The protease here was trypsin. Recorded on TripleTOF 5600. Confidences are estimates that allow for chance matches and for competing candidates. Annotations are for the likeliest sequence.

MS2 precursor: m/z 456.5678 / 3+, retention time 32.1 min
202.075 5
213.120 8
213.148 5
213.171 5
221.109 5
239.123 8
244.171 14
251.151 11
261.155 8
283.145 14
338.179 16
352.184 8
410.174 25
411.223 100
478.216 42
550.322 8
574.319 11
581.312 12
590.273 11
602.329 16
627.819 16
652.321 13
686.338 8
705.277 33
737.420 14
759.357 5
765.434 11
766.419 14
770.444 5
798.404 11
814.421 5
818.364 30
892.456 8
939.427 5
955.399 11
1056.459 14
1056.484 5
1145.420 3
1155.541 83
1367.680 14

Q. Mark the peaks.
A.
ion	m/z
y8²⁺	478.216
y11²⁺	627.819
y6	705.277
y7	818.364
y9	1056.459
y10	1155.541

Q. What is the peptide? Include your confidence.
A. LVVTHIDDGQDR, confident

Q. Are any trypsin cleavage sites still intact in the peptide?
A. The peptide contains none.

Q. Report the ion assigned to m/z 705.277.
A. The ion at m/z 705.277 is y6, corresponding to the last 6 residues (DDGQDR), charge 1+.

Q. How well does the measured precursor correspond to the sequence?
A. Referenced to the computed m/z of 456.5686, the error is -1.8 ppm.